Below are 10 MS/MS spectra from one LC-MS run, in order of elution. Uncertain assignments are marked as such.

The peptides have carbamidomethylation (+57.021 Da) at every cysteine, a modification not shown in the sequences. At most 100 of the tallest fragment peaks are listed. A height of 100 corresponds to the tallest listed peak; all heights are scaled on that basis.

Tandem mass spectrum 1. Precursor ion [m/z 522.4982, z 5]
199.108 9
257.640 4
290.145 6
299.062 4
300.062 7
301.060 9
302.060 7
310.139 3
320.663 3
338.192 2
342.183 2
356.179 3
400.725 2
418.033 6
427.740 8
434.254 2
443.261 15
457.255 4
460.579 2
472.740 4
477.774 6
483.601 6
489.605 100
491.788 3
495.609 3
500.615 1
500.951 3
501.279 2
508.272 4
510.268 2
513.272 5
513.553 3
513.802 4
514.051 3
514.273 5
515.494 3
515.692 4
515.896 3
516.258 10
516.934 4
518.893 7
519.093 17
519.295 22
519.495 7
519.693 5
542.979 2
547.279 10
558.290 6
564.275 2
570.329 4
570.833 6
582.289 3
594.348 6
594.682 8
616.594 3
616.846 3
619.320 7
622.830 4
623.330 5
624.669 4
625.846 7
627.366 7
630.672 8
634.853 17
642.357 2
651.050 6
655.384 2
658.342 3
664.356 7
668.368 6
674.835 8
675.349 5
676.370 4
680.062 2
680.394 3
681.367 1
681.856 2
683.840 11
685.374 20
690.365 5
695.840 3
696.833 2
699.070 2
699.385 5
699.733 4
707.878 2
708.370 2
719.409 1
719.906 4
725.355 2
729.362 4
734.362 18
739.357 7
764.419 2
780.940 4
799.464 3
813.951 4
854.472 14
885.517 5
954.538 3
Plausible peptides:
1. RKNDGSAVSKKENIVKPAKGPQEK 90%
Fragment matches: b4++ (257.640) | b6-H2O++ (320.663) | b7-H2O++ (356.179) | y8++ (427.740) | y9++ (491.788) | b10-H2O++ (513.272) | b4 (514.273) | precursor-H2O^5 (518.893) | precursor-NH3^5 (519.093) | precursor-NH3^5 13C (519.295) | precursor-NH3^5 13C2 (519.495) | precursor-NH3^5 13C3 (519.693) | y5 (558.290) | y16+++ (594.348) | y16+++ 13C (594.682) | y17+++ (627.366) | y18+++ (651.050) | y6-H2O (668.368) | y19+++ (680.062) | y19+++ 13C (680.394) | y20+++ (699.070) | b13++ (707.878) | y13++ (719.409) | b7 (729.362) | b14++ (764.419) | b15++ (813.951) | y8 (854.472)

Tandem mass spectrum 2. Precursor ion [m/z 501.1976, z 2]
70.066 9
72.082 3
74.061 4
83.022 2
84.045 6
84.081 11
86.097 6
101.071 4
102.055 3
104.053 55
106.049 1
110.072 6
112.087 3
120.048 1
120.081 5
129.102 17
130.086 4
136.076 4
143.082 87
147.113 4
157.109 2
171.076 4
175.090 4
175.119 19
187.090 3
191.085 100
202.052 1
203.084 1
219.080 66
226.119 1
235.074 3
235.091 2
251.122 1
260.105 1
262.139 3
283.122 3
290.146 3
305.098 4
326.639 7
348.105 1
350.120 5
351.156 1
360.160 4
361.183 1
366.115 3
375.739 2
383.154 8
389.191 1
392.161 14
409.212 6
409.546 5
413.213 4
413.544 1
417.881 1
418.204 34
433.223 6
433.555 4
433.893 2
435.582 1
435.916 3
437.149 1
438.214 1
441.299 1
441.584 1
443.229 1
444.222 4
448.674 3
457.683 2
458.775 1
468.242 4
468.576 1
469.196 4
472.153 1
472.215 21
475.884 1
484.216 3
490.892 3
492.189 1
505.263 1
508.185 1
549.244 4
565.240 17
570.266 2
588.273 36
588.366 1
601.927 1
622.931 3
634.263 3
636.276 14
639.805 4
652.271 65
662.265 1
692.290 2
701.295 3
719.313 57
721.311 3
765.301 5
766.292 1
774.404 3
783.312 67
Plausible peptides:
1. SMMSM(ox)GADR 99%
Fragment matches: immonium M (104.053) | immonium R-NH3 (112.087) | y1-H2O (157.109) | y1 (175.119) | a2 (191.085) | b2 (219.080) | internal-SM(ox) (235.074) | y5-CH4SO++ (251.122) | y5++ (283.122) | y2 (290.146) | y6++ (326.639) | internal-MSM(ox)-H2O (348.105) | b3 (350.120) | y7-CH4SO++ (360.160) | y3 (361.183) | internal-MSM(ox) (366.115) | y7-H2O++ (383.154) | y7++ (392.161) | y4 (418.204) | b4 (437.149) | y8-H2O++ (448.674) | y8++ (457.683) | precursor-CH4SO++ (469.196) | precursor-H2O++ (492.189) | y5 (565.240) | y6-CH4SO (588.273) | y6-H2O (634.263) | y6 (652.271) | y7-CH4SO (719.313) | y7-H2O (765.301) | y7-NH3 (766.292) | y7 (783.312)

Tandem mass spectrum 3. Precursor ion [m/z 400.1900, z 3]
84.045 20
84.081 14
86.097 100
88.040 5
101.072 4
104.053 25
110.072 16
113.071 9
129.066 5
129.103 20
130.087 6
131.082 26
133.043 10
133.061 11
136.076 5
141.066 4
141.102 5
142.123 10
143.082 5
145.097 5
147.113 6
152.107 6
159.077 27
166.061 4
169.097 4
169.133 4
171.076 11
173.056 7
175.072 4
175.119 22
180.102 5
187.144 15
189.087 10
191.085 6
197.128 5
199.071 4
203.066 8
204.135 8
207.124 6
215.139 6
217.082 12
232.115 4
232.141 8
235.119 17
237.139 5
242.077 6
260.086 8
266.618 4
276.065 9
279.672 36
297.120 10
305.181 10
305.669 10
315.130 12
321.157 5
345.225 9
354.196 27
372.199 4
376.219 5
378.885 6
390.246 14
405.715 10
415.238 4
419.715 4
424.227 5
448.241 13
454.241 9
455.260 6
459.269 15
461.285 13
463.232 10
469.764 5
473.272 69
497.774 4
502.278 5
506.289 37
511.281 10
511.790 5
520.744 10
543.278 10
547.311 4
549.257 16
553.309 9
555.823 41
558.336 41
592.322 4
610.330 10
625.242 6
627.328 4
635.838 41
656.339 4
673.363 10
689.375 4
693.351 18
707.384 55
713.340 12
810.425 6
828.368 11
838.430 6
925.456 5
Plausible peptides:
1. TGN(deam)SMPHPATGK 99%
Fragment matches: immonium K-NH3 (84.081) | immonium M (104.053) | immonium H (110.072) | y1-H2O (129.103) | y1-NH3 (130.087) | a2 (131.082) | b2-H2O (141.066) | y1 (147.113) | b2 (159.077) | y4-NH3++ (180.102) | y2 (204.135) | y5++ (237.139) | internal-GN(deam)S-H2O (242.077) | internal-GN(deam)S (260.086) | y3 (305.181) | y6++ (305.669) | y7++ (354.196) | y4 (376.219) | y8++ (419.715) | y5-H2O (455.260) | y9++ (463.232) | y5 (473.272) | y10++ (520.744) | y11++ (549.257) | y6-H2O (592.322) | y6 (610.330) | y7-H2O (689.375) | y7 (707.384) | y8 (838.430) | y9 (925.456)

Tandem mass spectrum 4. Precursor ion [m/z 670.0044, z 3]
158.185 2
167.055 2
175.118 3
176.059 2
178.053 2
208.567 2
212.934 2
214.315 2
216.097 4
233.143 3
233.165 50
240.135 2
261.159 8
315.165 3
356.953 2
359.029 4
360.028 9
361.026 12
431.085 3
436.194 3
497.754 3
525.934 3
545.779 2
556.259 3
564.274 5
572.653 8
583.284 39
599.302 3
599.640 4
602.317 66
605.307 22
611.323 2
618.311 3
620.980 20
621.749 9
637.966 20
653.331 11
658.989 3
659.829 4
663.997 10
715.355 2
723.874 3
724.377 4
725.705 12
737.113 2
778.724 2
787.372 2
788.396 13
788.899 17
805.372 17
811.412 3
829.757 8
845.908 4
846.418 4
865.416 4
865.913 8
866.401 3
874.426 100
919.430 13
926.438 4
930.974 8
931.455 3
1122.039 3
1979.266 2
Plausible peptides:
1. FIGDEKDKRPGSLETCR 99%
Fragment matches: y1 (175.118) | a2 (233.165) | b2 (261.159) | y3 (436.194) | y14+++ (564.274) | y15+++ (583.284) | y10++ (602.317) | y16+++ (620.980) | y11++ (659.829) | precursor-H2O+++ (663.997) | y12-NH3++ (715.355) | y12++ (723.874) | y12++ 13C (724.377) | b7-H2O (787.372) | y13++ (788.396) | y13++ 13C (788.899) | b7 (805.372) | y14++ (845.908) | y15-H2O++ (865.416) | y15-NH3++ (865.913) | y15++ (874.426) | y8 (919.430) | y16++ (930.974)

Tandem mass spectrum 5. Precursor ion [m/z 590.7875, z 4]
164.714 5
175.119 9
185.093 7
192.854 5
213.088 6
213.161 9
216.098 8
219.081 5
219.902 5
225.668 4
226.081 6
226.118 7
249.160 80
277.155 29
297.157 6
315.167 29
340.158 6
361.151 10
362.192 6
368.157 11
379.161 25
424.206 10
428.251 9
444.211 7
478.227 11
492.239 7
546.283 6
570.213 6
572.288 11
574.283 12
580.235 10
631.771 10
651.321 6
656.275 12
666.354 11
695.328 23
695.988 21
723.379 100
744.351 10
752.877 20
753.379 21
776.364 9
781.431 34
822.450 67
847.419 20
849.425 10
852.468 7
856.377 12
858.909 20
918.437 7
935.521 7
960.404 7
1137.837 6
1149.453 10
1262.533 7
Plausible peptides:
1. YLTEHPDPN(deam)NENIVGYNNKK 40%
2. YLTEHPDPNN(deam)ENIVGYNNKK 40%
3. YLTEHPDPNNEN(deam)IVGYNNKK 5%
Fragment matches (top candidate): internal-PD-CO (185.093) | internal-PD (213.088) | internal-IV (213.161) | a2 (249.160) | b2 (277.155) | y6++ (362.192) | internal-TEH (368.157) | internal-PN(deam)NEN (570.213) | b11++ (656.275) | y5 (666.354) | y18+++ (695.328) | y6 (723.379) | y13-NH3++ (744.351) | y13++ (752.877) | y13++ 13C (753.379) | y7 (822.450) | b7 (856.377) | y15++ (858.909) | y16-H2O++ (918.437) | y8 (935.521)

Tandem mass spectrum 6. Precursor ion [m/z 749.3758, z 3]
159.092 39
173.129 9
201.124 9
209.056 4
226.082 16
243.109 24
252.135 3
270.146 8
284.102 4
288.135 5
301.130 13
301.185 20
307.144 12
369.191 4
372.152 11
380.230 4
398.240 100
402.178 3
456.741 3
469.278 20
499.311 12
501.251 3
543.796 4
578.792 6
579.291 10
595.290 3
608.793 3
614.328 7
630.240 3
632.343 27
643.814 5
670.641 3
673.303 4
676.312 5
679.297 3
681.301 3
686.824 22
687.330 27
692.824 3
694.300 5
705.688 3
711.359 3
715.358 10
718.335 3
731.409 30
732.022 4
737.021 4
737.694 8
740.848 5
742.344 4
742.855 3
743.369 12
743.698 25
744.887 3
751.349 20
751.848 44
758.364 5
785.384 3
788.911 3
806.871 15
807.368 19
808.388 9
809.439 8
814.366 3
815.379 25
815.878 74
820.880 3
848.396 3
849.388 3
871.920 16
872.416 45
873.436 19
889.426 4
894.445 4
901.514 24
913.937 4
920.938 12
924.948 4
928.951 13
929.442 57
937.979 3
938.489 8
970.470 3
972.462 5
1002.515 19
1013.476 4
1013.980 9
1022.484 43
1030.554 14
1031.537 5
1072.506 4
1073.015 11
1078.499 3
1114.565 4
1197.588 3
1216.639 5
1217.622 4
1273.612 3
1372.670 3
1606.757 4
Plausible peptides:
1. NQEEEKSGKWEGLVYAPPGK 99%
Fragment matches: immonium W (159.092) | b2-NH3 (226.082) | b2 (243.109) | internal-PPG (252.135) | y3 (301.185) | b3 (372.152) | y4-H2O (380.230) | y4 (398.240) | y5 (469.278) | b10++ (608.793) | b5 (630.240) | y6 (632.343) | b11++ (673.303) | b12-H2O++ (692.824) | y19+++ (711.359) | y7 (731.409) | precursor-H2O+++ (743.369) | precursor-NH3+++ (743.698) | y14++ (744.887) | b13++ (758.364) | b15++ (889.426) | y9 (901.514) | b16++ (924.948) | y17++ (937.979) | y18++ (1002.515) | b18-NH3++ (1013.476) | y10 (1030.554) | y11 (1216.639)

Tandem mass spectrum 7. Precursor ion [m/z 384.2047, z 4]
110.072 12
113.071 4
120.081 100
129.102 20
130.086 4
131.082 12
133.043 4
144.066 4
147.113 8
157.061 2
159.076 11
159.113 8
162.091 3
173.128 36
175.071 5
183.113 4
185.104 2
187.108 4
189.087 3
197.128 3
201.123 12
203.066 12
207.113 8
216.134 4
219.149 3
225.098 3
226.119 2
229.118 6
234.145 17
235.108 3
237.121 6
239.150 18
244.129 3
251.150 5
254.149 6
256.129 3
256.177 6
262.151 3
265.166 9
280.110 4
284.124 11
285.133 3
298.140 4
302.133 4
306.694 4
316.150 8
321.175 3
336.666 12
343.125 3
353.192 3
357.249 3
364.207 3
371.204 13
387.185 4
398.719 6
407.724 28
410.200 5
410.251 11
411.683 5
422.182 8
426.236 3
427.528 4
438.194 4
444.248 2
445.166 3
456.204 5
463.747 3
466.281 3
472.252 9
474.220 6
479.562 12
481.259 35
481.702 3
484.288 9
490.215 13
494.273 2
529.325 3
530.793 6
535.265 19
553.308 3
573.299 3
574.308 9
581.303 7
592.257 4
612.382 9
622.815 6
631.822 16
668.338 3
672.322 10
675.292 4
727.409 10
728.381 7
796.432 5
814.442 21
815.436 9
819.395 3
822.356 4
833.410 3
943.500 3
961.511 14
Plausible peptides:
1. ASLDSVFSDKLHSK 99%
Fragment matches: immonium H (110.072) | immonium F (120.081) | y1-H2O (129.102) | y1-NH3 (130.086) | a2 (131.082) | y1 (147.113) | b2 (159.076) | internal-SV-CO (159.113) | internal-SL-CO (173.128) | internal-DS-CO (175.071) | internal-SL-H2O (183.113) | internal-SV (187.108) | internal-SL (201.123) | internal-DS (203.066) | internal-FS-CO (207.113) | y2-H2O (216.134) | internal-HS (225.098) | internal-LD (229.118) | y2 (234.145) | internal-FS (235.108) | internal-DK (244.129) | internal-LH (251.150) | b3-H2O (254.149) | internal-DSV-H2O (284.124) | internal-SLD-H2O (298.140) | internal-DSV (302.133) | y5++ (306.694) | internal-SLD (316.150) | y8+++ (321.175) | y3-H2O (353.192) | y6++ (364.207) | y3 (371.204) | b4 (387.185) | y7-H2O++ (398.719) | y7++ (407.724) | internal-SDKL (444.248) | b5-H2O (456.204) | y4-H2O (466.281) | y8-H2O++ (472.252) | b5 (474.220) | y8++ (481.259) | y4 (484.288) | internal-DKLH (494.273) | y9++ (530.793) | y10++ (574.308) | y5 (612.382) | y11-H2O++ (622.815) | y11++ (631.822) | y6 (727.409) | y7-H2O (796.432) | y7 (814.442) | y8-H2O (943.500) | y8 (961.511)

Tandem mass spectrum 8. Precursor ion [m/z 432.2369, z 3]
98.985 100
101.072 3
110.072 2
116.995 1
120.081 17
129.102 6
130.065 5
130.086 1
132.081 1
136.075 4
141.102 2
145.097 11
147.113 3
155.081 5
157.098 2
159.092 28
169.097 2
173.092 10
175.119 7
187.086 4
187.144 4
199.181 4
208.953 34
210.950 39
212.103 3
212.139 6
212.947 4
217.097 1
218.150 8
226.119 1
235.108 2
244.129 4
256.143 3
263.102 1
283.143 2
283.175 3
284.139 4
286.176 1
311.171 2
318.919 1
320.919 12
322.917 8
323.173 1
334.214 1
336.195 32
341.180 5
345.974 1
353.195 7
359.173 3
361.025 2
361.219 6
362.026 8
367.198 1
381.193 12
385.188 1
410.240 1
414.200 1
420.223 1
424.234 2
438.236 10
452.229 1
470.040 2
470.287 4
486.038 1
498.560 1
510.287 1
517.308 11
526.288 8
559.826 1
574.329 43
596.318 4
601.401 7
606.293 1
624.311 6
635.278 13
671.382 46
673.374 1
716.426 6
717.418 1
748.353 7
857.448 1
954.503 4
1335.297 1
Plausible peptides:
1. TAAPPWPGGVSVR 99%
Fragment matches: a2 (145.097) | b2-H2O (155.081) | immonium W (159.092) | b2 (173.092) | y1 (175.119) | internal-PGG (212.103) | b3-H2O (226.119) | b3 (244.129) | internal-VSV (286.176) | internal-PGGV (311.171) | b4-H2O (323.173) | y7++ (336.195) | b4 (341.180) | y3 (361.219) | internal-PPW (381.193) | a5 (410.240) | b5-H2O (420.223) | b5 (438.236) | internal-APPW (452.229) | y5 (517.308) | y10++ (526.288) | y6 (574.329) | a6 (596.318) | b6 (624.311) | y7 (671.382) | y9 (954.503)

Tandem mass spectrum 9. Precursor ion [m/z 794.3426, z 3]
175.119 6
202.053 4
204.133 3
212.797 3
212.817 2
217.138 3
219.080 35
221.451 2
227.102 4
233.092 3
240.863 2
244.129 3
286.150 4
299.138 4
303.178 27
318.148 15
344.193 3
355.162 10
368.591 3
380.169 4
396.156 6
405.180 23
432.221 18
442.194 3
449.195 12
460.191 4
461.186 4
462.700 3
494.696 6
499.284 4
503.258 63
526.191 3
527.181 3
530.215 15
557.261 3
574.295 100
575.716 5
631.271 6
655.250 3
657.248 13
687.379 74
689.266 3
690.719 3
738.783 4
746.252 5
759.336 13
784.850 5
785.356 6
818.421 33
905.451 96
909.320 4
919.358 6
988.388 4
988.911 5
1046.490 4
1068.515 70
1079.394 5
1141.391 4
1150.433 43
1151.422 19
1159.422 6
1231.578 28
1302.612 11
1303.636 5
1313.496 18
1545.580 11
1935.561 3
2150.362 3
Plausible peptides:
1. AM(ox)VSPEQCCAYYSMIAAEQR 99%
Fragment matches: y1 (175.119) | b2 (219.080) | internal-PE (227.102) | y2-NH3 (286.150) | y2 (303.178) | b3 (318.148) | y6++ (344.193) | internal-PEQ (355.162) | b4 (405.180) | y3 (432.221) | internal-SPEQ (442.194) | y4 (503.258) | y5 (574.295) | b6 (631.271) | y6 (687.379) | b7 (759.336) | y7 (818.421) | y8 (905.451) | b8 (919.358) | y16++ (988.911) | y9 (1068.515) | b9 (1079.394) | b10 (1150.433) | y10 (1231.578) | y11 (1302.612) | b11 (1313.496) | b13-H2O (1545.580)

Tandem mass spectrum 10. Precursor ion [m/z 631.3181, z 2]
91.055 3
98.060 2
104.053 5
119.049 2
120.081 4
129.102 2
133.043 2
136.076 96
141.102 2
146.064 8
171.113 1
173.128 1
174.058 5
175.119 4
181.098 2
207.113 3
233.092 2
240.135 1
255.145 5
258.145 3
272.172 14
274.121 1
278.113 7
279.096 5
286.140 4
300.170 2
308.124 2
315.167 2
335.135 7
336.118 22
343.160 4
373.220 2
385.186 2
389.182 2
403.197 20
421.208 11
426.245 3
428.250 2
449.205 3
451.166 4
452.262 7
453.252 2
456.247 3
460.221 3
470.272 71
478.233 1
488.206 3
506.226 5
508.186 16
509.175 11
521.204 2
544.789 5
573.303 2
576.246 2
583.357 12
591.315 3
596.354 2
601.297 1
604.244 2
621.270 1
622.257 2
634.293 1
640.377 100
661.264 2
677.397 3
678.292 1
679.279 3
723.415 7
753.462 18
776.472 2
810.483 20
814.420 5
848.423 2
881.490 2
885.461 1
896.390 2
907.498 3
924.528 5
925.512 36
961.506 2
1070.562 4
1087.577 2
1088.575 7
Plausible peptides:
1. (carb)-MYNGIGLPTPR 90%
Fragment matches: immonium M (104.053) | immonium Y (136.076) | internal-GI (171.113) | y1 (175.119) | y2-NH3 (255.145) | y2 (272.172) | internal-YN (278.113) | internal-YNG (335.135) | y3 (373.220) | y4-H2O (452.262) | y4 (470.272) | b4 (509.175) | y5 (583.357) | y6 (640.377) | b6 (679.279) | y7 (753.462) | y8 (810.483) | y9-NH3 (907.498) | y9 (924.528) | y10-NH3 (1070.562) | y10 (1087.577)

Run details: Taxonomy: Homo sapiens. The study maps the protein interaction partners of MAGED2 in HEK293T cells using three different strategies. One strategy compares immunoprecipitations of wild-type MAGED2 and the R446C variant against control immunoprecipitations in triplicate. Conditions of this sample: strain: HEK293T; material: cells. Enzymatic digestion was performed using trypsin. Precursor fragmentation: HCD.